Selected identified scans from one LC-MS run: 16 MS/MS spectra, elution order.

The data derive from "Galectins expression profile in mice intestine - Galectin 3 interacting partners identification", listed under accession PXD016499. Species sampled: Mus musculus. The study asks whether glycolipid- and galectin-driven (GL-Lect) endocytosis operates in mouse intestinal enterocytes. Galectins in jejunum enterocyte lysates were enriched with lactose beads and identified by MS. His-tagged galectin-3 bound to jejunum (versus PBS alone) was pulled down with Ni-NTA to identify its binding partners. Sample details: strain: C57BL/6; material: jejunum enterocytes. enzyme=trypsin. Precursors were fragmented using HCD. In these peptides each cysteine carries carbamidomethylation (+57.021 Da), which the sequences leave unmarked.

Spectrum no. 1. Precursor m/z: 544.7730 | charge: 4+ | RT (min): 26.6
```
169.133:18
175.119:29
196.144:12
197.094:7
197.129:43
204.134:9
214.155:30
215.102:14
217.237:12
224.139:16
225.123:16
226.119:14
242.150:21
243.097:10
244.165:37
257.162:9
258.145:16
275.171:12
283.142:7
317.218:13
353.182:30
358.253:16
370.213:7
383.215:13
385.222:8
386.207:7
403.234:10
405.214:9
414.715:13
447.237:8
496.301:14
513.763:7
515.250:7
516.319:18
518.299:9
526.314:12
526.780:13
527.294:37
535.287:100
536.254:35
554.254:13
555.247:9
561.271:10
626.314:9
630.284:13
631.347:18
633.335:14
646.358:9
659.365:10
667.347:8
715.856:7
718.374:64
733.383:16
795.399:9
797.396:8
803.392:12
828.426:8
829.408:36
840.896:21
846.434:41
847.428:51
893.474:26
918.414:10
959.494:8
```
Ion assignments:
- y1, 175.119
- y3, 383.215
- y4, 496.301
- y5, 659.365
- y7, 893.474
- y7 2+, 447.237
- y12 2+, 715.856
- y13 2+, 797.396
- y16 3+, 626.314
- b15 2+, 840.896
- b3-NH3, 283.142
Rank 1: GNKPVSYEEAHAPHYIAHR, probability 0.90
Modified residues: none
Molecular formula: C97H142N30O28
Precursor mass error: +0.9 ppm
Bonds covered: 8 of 18
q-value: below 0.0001
Probable second peptide in the scan: QLQSDLQQK/2 at m/z 544.29, with b2 242.150, y2 275.171, b3 370.213, y3 403.234, y4 516.319, y5 631.347, y6 718.374, y7 846.434

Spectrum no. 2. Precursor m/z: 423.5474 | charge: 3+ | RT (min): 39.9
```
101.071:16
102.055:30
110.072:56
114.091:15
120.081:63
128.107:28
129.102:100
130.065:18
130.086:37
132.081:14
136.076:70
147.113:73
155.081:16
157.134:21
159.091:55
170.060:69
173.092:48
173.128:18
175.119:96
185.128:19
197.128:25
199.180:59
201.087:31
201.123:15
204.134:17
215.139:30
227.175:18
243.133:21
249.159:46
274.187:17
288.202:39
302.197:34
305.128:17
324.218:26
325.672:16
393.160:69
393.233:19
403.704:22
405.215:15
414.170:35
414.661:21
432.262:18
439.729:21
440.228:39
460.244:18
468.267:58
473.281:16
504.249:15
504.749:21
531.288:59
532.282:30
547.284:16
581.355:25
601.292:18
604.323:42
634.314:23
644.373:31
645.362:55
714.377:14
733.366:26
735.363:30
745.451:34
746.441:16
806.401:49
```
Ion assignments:
- y1, 175.119
- y4, 547.284
- y5, 634.314
- y6, 735.363
- y7, 806.401
- y7 2+, 403.704
- y8 2+, 460.244
- immonium E, 102.055
- immonium Y, 136.076
- immonium W, 159.091
Rank 1: WYLATSDKER, probability 0.99
Modified residues: none
Molecular formula: C57H85N15O18
Precursor mass error: +0.5 ppm
Bonds covered: 6 of 9
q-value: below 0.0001

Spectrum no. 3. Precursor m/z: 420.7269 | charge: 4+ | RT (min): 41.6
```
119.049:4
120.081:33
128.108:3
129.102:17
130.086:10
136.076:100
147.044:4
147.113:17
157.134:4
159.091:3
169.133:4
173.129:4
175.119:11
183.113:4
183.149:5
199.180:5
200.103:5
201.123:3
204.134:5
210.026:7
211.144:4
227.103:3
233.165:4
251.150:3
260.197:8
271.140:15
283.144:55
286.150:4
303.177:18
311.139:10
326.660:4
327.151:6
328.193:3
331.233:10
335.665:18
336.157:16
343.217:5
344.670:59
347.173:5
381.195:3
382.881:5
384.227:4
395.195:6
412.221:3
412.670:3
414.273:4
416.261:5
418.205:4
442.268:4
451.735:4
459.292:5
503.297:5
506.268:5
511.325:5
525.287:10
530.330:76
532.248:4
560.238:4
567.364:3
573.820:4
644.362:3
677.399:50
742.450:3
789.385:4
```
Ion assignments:
- y1, 175.119
- y2, 303.177
- y3, 416.261
- y4, 503.297
- b6, 789.385
- b6 2+, 395.195
- b7 2+, 451.735
- y2-NH3, 286.150
- y6-NH3 2+, 381.195
- y8-NH3 2+, 506.268
- a2, 199.180
- immonium F, 120.081
Rank 1: LIHCQHIFQSIQR, probability 0.90
Modified residues: only the fixed ones
Molecular formula: C74H118N24O19S
Precursor mass error: +3.5 ppm
Bonds covered: 6 of 12
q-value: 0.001

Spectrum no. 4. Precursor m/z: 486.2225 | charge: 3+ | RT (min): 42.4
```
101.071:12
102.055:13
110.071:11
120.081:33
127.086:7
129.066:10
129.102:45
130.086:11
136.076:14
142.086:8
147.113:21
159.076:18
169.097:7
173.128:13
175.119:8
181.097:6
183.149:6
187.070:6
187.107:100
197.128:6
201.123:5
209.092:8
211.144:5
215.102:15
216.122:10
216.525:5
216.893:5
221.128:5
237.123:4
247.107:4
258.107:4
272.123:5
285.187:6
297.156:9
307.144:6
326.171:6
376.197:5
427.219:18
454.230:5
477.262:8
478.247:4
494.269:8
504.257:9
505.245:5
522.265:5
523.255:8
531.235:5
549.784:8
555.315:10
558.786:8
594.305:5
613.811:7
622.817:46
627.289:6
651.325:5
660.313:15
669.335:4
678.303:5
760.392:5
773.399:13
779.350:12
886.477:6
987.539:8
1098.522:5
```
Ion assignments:
- y1, 147.113
- y2, 307.144
- y4, 531.235
- b2, 187.070
- b6, 678.303
- b7, 779.350
- y1-H2O, 129.102
- y1-NH3, 130.086
- y10-NH3 2+, 627.289
- a2, 159.076
- immonium Q, 101.071
- immonium H, 110.071
- immonium F, 120.081
- immonium Y, 136.076
Rank 1: DAQYTVTFSHCK, probability 0.99
Modified residues: only the fixed ones
Molecular formula: C63H93N17O21S
Precursor mass error: +0.3 ppm
Bonds covered: 6 of 11
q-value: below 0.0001

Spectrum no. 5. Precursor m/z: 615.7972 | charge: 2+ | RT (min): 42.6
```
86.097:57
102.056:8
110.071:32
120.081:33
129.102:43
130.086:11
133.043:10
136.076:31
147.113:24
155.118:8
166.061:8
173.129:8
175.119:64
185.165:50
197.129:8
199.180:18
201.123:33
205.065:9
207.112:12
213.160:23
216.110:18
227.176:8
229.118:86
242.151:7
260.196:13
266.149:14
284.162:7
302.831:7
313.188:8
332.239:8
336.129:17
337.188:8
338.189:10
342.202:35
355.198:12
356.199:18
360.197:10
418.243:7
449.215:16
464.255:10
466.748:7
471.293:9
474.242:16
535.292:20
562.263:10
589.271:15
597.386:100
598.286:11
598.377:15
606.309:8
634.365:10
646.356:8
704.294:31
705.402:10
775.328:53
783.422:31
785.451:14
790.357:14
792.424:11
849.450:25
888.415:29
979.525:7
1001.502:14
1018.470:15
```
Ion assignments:
- y1, 147.113
- y2, 260.196
- y4, 464.255
- y5, 535.292
- y6, 634.365
- y7, 705.402
- y8, 792.424
- y9, 849.450
- y1-H2O, 129.102
- y1-NH3, 130.086
- y5-CH4SO, 471.293
- y9-CH4SO, 785.451
- a2, 207.112
- immonium L/I, 86.097
- immonium F, 120.081
Rank 1: FSM[Oxidation]GSAVAGM[Oxidation]LK, probability 0.99
Modified residues: oxidation on M3 and oxidation on M10
Molecular formula: C52H87N13O17S2
Precursor mass error: +1.1 ppm
Bonds covered: 8 of 11
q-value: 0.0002

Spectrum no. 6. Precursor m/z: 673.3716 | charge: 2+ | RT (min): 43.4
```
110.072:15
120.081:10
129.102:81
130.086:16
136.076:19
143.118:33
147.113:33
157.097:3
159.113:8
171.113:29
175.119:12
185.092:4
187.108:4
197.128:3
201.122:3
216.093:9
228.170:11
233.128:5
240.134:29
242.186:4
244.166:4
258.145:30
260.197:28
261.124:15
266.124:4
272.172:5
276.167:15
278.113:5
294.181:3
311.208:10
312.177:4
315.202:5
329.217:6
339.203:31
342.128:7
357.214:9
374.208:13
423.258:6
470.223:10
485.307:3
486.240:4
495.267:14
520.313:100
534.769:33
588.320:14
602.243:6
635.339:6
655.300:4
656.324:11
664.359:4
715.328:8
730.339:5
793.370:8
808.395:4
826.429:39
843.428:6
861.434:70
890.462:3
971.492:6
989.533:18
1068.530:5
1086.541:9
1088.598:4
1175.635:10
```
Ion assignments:
- y1, 147.113
- y2, 260.197
- y3, 423.258
- y4, 520.313
- y5, 635.339
- y7, 861.434
- y8, 989.533
- y8 2+, 495.267
- y9, 1088.598
- y10, 1175.635
- y10 2+, 588.320
- b2, 171.113
- b3, 258.145
- b4, 357.214
- b5, 485.307
- b8, 826.429
- b10, 1086.541
- y1-H2O, 129.102
- y1-NH3, 130.086
- y2-H2O, 242.186
- y7-H2O, 843.428
- b3-H2O, 240.134
- b4-H2O, 339.203
- b10-H2O, 1068.530
- b10-H2O 2+, 534.769
- a2, 143.118
- a4, 329.217
- precursor-H2O 2+, 664.359
- int. VS-CO, 159.113
- int. VS, 187.108
- int. VK, 228.170
- int. PY-CO, 233.128
- int. PY, 261.124
- int. SVK, 315.202
- int. PED, 342.128
- int. PYL, 374.208
- int. KPED, 470.223
- int. PEDPY, 602.243
- int. PEDPYL, 715.328
- immonium Y, 136.076
Rank 1: AVSVKPEDPYLK, probability 0.99
Modified residues: none
Molecular formula: C62H100N14O19
Precursor mass error: -0.2 ppm
Bonds covered: 9 of 11
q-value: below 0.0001

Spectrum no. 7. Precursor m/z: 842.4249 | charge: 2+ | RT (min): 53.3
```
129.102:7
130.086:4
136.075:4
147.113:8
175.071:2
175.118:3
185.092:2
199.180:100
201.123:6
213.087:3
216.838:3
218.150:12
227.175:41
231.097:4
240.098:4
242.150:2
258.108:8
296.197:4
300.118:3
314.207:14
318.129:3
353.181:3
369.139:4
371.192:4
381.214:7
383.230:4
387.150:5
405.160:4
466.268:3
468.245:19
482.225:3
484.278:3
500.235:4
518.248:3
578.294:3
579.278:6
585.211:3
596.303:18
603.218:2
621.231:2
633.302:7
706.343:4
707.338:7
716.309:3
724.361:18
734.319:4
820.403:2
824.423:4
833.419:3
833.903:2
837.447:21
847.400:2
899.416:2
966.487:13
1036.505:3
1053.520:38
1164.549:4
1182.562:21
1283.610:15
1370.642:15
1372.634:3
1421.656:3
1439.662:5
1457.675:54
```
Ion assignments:
- y1, 147.113
- y2, 218.150
- y3, 381.214
- y4, 468.245
- y5, 596.303
- y6, 724.361
- y7, 837.447
- y8, 966.487
- y9, 1053.520
- y10, 1182.562
- y11, 1283.610
- y12, 1370.642
- y13, 1457.675
- b2, 227.175
- b3, 314.207
- b8, 847.400
- y1-H2O, 129.102
- y1-NH3, 130.086
- y2-NH3, 201.123
- y5-H2O, 578.294
- y5-NH3, 579.278
- y6-NH3, 707.338
- y10-H2O, 1164.549
- y11-H2O 2+, 633.302
- y13-H2O, 1439.662
- b3-H2O, 296.197
- b4-H2O, 383.230
- b5-H2O, 484.278
- a2, 199.180
- precursor-H2O 2+, 833.419
- int. SS, 175.071
- int. TE-H2O, 213.087
- int. TE, 231.097
- int. LQ, 242.150
- int. STE-H2O, 300.118
- int. STE, 318.129
- int. ELQ-H2O, 353.181
- int. ELQ, 371.192
- int. SSTE, 405.160
- immonium Y, 136.075
Rank 1: LISSTESELQQSYAK, probability 0.99
Modified residues: none
Molecular formula: C72H118N18O28
Precursor mass error: -0.6 ppm
Bonds covered: 13 of 14
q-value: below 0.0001

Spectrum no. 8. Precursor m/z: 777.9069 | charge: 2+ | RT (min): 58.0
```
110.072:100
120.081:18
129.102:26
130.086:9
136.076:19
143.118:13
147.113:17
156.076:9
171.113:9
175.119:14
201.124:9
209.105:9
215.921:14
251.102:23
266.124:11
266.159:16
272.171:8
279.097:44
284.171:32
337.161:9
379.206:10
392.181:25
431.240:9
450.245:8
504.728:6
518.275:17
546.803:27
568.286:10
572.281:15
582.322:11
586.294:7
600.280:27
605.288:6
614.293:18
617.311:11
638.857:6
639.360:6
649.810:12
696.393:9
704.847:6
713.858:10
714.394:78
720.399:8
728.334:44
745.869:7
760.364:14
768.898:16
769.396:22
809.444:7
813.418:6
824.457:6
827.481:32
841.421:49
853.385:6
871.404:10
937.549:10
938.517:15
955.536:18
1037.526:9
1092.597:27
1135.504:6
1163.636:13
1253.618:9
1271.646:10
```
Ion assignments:
- y1, 147.113
- y2, 284.171
- y3, 431.240
- y4, 518.275
- y6, 714.394
- y7, 827.481
- y8, 955.536
- y9, 1092.597
- y9 2+, 546.803
- y10, 1163.636
- y10 2+, 582.322
- y11 2+, 638.857
- y12 2+, 720.399
- b2, 279.097
- b3, 392.181
- b5, 600.280
- b6, 728.334
- b7, 841.421
- b9, 1037.526
- b11, 1271.646
- b12 2+, 704.847
- y1-H2O, 129.102
- y1-NH3, 130.086
- y2-H2O, 266.159
- y6-H2O, 696.393
- y8-NH3, 938.517
- b11-H2O, 1253.618
- a2, 251.102
- a5, 572.281
- precursor-H2O 2+, 768.898
- precursor-NH3 2+, 769.396
- int. AH, 209.105
- int. HQ, 266.124
- int. AHQ, 337.161
- int. HQI, 379.206
- int. LAHQ, 450.245
- int. PVSFH, 568.286
- immonium H, 110.072
- immonium F, 120.081
- immonium Y, 136.076
- y11 2+ iso1, 639.360
Rank 1: DYLAHQIPVSFHK, probability 0.99
Modified residues: none
Molecular formula: C73H107N19O19
Precursor mass error: +0.1 ppm
Bonds covered: 11 of 12
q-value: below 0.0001

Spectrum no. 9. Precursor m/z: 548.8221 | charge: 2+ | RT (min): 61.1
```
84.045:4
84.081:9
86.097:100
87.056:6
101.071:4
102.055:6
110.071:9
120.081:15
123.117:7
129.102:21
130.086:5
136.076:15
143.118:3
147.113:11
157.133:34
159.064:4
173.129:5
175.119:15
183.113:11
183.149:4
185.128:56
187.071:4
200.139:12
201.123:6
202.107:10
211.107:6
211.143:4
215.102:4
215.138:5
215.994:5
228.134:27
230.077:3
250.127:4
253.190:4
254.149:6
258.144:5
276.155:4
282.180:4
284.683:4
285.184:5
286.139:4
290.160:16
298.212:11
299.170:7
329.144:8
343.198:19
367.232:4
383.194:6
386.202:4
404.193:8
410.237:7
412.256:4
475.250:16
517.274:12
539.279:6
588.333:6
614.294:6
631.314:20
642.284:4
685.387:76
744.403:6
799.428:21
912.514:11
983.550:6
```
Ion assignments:
- y1, 147.113
- y2, 276.155
- y4, 475.250
- y5, 588.333
- y6, 685.387
- y6 2+, 343.198
- y7, 799.428
- y8, 912.514
- y9, 983.550
- b2, 185.128
- b3, 298.212
- b4, 412.256
- y1-H2O, 129.102
- y1-NH3, 130.086
- y2-H2O, 258.144
- y3-H2O, 386.202
- a2, 157.133
- int. PL-CO, 183.149
- int. LN-CO, 200.139
- int. PL, 211.143
- int. LN, 228.134
- int. PLA, 282.180
- int. ALN, 299.170
- int. AQE, 329.144
- int. PLAQ, 410.237
- int. PLAQE, 539.279
- immonium E-H2O, 84.045
- immonium K-NH3, 84.081
- immonium L/I, 86.097
- immonium N, 87.056
- immonium Q, 101.071
- immonium E, 102.055
Rank 1: LALNPLAQEK, probability 0.99
Modified residues: none
Molecular formula: C49H85N13O15
Precursor mass error: +0.8 ppm
Bonds covered: 8 of 9
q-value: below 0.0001

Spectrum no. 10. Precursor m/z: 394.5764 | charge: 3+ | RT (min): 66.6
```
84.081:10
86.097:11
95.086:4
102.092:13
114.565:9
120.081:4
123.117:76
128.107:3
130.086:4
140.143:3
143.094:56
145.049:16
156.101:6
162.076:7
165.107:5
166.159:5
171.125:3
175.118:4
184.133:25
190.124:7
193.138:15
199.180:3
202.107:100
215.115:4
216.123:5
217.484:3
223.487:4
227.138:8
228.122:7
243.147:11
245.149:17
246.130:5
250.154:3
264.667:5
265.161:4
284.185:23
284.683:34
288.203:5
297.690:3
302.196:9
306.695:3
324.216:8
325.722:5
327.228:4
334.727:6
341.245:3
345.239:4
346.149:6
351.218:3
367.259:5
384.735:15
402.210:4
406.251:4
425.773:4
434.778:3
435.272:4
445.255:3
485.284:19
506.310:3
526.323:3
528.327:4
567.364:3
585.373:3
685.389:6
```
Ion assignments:
- y1, 175.118
- y2, 288.203
- y3, 435.272
- y4, 506.310
- y4-NH3 2+, 245.149
- a2, 199.180
- immonium L/I, 86.097
- immonium F, 120.081
Rank 1: LLHVVNAFLR, probability 0.90
Modified residues: none
Molecular formula: C56H92N16O12
Precursor mass error: -0.6 ppm
Bonds covered: 4 of 9
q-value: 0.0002

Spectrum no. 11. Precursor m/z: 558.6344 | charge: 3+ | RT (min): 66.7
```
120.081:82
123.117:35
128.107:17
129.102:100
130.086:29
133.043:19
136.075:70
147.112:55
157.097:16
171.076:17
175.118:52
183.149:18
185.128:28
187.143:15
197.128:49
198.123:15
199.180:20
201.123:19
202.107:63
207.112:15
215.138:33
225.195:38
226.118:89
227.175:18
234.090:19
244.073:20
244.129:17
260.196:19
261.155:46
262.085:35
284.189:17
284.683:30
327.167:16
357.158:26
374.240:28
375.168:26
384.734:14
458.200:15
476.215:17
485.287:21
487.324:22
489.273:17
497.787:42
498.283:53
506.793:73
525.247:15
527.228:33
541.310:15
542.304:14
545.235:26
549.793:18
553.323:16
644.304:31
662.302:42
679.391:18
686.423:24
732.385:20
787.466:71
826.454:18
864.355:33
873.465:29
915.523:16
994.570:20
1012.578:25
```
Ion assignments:
- y1, 147.112
- y2, 261.155
- y3, 374.240
- y4, 487.324
- y6, 686.423
- y7, 787.466
- y8, 915.523
- y9, 1012.578
- y9 2+, 506.793
- b2, 262.085
- b3, 375.168
- b4, 476.215
- y1-H2O, 129.102
- y1-NH3, 130.086
- y2-NH3, 244.129
- y9-H2O, 994.570
- y9-H2O 2+, 497.787
- y9-NH3 2+, 498.283
- b2-H2O, 244.073
- b3-H2O, 357.158
- b5-H2O, 545.235
- b6-H2O, 644.304
- a1, 133.043
- a2, 234.090
- int. PQT, 327.167
Rank 1: CTLTSVPQTQALLNK, probability 0.99
Modified residues: only the fixed ones
Molecular formula: C71H124N20O24S
Precursor mass error: -0.3 ppm
Bonds covered: 11 of 14
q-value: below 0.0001

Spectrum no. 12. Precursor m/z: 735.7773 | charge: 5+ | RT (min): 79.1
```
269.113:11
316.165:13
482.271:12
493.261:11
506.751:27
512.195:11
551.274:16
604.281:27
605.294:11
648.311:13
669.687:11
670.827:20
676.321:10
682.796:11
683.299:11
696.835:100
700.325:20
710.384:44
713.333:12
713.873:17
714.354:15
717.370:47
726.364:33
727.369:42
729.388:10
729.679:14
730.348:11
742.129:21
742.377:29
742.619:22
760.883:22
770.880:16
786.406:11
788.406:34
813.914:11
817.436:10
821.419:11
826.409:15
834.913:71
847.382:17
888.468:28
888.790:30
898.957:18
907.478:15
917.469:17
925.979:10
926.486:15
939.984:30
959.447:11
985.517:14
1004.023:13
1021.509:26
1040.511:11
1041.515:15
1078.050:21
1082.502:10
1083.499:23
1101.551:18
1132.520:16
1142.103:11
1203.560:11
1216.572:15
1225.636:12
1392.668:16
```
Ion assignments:
- y5, 604.281
- y6, 717.370
- y7, 788.406
- y9 2+, 506.751
- y12 2+, 648.311
- y13, 1392.668
- y13 2+, 696.835
- y14 2+, 760.883
- y15 2+, 817.436
- y16 2+, 898.957
- y18 2+, 1004.023
- y18 3+, 669.687
- b4, 482.271
- b6, 710.384
- b11 2+, 670.827
- b12 2+, 727.369
- b13 2+, 770.880
- b14 2+, 834.913
- b16 2+, 939.984
- b17 2+, 1021.509
- b18 2+, 1078.050
- b19 2+, 1142.103
- b23 3+, 888.468
- b24 3+, 917.469
- b14-NH3 2+, 826.409
Rank 1: RLPDLDTREEDLSQPLYIKPPADSHALGEWGR, probability 0.99
Modified residues: none
Molecular formula: C162H252N46O52
Precursor mass error: +0.3 ppm
Bonds covered: 16 of 31
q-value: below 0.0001

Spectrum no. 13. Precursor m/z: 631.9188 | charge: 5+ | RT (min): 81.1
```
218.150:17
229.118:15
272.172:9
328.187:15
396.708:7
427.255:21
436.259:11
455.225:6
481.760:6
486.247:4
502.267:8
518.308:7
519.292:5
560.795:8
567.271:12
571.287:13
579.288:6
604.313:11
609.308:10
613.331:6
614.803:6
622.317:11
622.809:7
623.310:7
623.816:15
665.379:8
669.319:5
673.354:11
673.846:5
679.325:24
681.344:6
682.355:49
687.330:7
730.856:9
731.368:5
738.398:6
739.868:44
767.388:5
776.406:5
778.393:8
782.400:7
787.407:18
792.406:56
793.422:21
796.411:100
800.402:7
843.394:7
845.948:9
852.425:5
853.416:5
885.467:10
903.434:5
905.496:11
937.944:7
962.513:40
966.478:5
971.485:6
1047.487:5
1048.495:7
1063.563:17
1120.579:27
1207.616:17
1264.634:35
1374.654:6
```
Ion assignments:
- y5, 613.331
- y7, 843.394
- y8, 971.485
- y8 2+, 486.247
- y11 2+, 681.344
- y14 2+, 852.425
- y16 2+, 937.944
- b4, 518.308
- b5, 665.379
- b6, 793.422
- b6-NH3, 776.406
- b10-NH3, 1264.634
Rank 1: RLFTFQFNNLGNNDINYIKDDTSHIR, probability 0.90
Modified residues: none
Molecular formula: C140H211N41O43
Precursor mass error: -0.3 ppm
Bonds covered: 9 of 25
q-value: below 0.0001

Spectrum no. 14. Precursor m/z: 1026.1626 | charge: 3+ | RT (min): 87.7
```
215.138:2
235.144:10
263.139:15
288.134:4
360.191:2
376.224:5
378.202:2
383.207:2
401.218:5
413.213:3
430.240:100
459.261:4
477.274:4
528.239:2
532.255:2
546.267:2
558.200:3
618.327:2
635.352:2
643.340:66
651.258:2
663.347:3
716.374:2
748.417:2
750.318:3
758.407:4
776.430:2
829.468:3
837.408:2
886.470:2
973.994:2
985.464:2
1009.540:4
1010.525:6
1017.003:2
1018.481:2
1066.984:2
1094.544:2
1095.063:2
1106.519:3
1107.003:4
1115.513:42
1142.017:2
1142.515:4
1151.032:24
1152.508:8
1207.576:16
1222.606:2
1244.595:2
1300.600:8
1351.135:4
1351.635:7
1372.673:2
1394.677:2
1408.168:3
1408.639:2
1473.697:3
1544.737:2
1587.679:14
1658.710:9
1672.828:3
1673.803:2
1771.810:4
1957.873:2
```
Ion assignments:
- y5, 643.340
- y7, 886.470
- y10, 1244.595
- y11, 1372.673
- y12, 1473.697
- y13, 1544.737
- y14, 1672.828
- y18 2+, 1066.984
- y19 2+, 1115.513
- y20 2+, 1151.032
- y21 2+, 1207.576
- y22 2+, 1300.600
- y23 2+, 1351.135
- b2, 263.139
- b3, 376.224
- b4, 477.274
- b5, 663.347
- b6, 776.430
- y19-H2O 2+, 1106.519
- y19-NH3 2+, 1107.003
- y20-H2O 2+, 1142.017
- y20-NH3 2+, 1142.515
- b4-H2O, 459.261
- b7-H2O, 829.468
- a2, 235.144
- a5, 635.352
- int. LT, 215.138
- int. TW, 288.134
- int. YLT-H2O, 360.191
- int. YLT, 378.202
- int. PRE, 383.207
- int. LTW, 401.218
- y23 2+ iso1, 1351.635
Rank 1: VYLTWLAPSEEDQATQETQKDPREEL, probability 0.99
Modified residues: none
Molecular formula: C134H206N34O49
Precursor mass error: -0.4 ppm
Bonds covered: 14 of 25
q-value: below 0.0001

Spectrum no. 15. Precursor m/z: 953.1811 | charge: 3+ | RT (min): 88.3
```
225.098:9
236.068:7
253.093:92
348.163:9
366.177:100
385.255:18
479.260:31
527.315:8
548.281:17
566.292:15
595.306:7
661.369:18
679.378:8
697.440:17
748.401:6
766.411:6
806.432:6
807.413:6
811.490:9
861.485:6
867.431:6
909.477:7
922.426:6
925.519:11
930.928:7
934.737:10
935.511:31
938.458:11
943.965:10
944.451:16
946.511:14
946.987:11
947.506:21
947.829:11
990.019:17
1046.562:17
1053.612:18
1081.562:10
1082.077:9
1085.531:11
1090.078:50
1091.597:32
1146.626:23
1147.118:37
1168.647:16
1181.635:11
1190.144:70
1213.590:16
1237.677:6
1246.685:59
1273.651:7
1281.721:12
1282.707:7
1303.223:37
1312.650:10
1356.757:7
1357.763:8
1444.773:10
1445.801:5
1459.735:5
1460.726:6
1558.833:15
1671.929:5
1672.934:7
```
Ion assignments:
- y3, 385.255
- y6, 697.440
- y7, 811.490
- y8, 925.519
- y9, 1053.612
- y9 2+, 527.315
- y10, 1168.647
- y11, 1281.721
- y12, 1444.773
- y13, 1558.833
- y14, 1671.929
- y16 2+, 946.511
- y17 2+, 990.019
- y18 2+, 1046.562
- y19 2+, 1090.078
- y20 2+, 1146.626
- y21 2+, 1190.144
- y22 2+, 1246.685
- y23 2+, 1303.223
- b2, 253.093
- b3, 366.177
- b4, 479.260
- b5, 566.292
- b6, 679.378
- b7, 766.411
- y15-NH3 2+, 909.477
- y19-NH3 2+, 1081.562
- y21-NH3 2+, 1181.635
- y22-H2O 2+, 1237.677
- b3-H2O, 348.163
- b5-H2O, 548.281
- b6-H2O, 661.369
- b7-H2O, 748.401
- b8-H2O, 861.485
- a2, 225.098
- precursor-NH3 3+, 947.506
- y20 2+ iso1, 1147.118
- y14 iso1, 1672.934
Rank 1: DHLLSISLSGYINYLDKNNPSKPLR, probability 0.99
Modified residues: none
Molecular formula: C128H205N35O39
Precursor mass error: +2.8 ppm
Bonds covered: 18 of 24
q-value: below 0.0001

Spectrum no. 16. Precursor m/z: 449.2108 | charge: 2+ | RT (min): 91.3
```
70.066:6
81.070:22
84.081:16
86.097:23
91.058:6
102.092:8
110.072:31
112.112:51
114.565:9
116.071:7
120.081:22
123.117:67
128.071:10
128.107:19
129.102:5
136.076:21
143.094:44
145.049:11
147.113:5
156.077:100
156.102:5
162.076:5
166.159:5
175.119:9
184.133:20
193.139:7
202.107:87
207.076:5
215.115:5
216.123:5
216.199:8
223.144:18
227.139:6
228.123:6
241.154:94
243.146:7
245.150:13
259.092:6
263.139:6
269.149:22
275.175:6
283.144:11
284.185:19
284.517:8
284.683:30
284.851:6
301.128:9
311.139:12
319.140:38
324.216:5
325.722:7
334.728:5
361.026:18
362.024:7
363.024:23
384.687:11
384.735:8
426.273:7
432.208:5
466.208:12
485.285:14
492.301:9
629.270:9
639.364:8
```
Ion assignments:
- y1, 175.119
- y4, 492.301
- y6 2+, 384.687
- b2, 259.092
- immonium L/I, 86.097
- immonium F, 120.081
Rank 1: EEM[Oxidation]GFLR, probability 0.90
Modified residues: oxidation on M3
Molecular formula: C38H60N10O13S
Precursor mass error: +0.9 ppm
Bonds covered: 4 of 6
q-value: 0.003